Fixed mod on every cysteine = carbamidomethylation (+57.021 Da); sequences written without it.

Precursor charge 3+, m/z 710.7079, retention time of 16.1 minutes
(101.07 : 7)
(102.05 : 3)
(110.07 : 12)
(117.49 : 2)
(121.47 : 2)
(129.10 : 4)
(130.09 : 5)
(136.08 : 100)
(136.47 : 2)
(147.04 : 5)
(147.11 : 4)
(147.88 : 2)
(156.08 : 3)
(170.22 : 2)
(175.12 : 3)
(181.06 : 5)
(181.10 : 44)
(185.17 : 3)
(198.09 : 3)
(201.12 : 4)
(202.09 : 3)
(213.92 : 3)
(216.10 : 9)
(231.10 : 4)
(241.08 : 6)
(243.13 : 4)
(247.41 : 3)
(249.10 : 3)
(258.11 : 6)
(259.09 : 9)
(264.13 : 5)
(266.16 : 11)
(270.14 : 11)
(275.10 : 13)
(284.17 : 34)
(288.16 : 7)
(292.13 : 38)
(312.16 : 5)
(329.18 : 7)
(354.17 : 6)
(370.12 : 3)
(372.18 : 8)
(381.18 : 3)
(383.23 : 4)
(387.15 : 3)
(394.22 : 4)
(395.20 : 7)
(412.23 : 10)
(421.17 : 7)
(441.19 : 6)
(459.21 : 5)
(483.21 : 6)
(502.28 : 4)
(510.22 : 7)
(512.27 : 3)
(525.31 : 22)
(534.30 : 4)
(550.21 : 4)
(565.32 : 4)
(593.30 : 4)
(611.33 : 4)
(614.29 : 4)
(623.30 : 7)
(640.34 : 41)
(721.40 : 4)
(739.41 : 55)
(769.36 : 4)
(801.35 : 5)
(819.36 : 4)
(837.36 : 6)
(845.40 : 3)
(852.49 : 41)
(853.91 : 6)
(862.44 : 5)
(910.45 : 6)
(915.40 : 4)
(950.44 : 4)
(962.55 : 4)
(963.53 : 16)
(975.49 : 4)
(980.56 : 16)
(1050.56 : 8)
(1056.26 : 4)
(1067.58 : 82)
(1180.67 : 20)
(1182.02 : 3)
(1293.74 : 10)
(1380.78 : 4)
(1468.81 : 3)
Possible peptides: {"YQEELSSLLSQIVDLQHK": "50%", "YQEEISSLLSQIVDLQHK": "50%"}
Leucine and isoleucine cannot be told apart here.
Neutral mass: 2129.102 Da
Interpreted peaks under the best match:
- 101.07: imm(Q)
- 102.05: imm(E)
- 110.07: imm(H)
- 129.10: y1-H2O
- 130.09: y1-NH3
- 136.08: imm(Y)
- 147.11: y1
- 198.09: int(SQ-H2O)
- 201.12: int(LS)
- 216.10: int(SQ)
- 231.10: int(EE-CO)
- 241.08: int(EE-H2O)
- 243.13: int(EL)
- 258.11: int(QE)
- 259.09: int(EE)
- 264.13: a2
- 266.16: y2-H2O
- 270.14: int(LSS-H2O)
- 275.10: b2-NH3
- 284.17: y2
- 288.16: int(LSS)
- 292.13: b2
- 312.16: y5-NH3(2+)
- 329.18: int(LSQ)
- 354.17: int(EEL-H2O)
- 372.18: int(EEL)
- 394.22: y3-H2O
- 395.20: y3-NH3
- 412.23: y3
- 421.17: b3
- 459.21: int(EELS)
- 525.31: y4
- 534.30: y9(2+)
- 550.21: b4
- 640.34: y5
- 721.40: y6-H2O
- 739.41: y6
- 819.36: b7-H2O
- 837.36: b7
- 852.49: y7
- 950.44: b8
- 962.55: y8-H2O
- 963.53: y8-NH3
- 980.56: y8
- 1050.56: y9-NH3
- 1067.58: y9
- 1180.67: y10
- 1293.74: y11
- 1380.78: y12

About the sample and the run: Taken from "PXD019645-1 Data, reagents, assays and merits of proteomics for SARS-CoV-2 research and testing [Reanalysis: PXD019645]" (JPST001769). Enzyme used for proteolysis: trypsin. The instrument in this experiment was Orbitrap Fusion Lumos.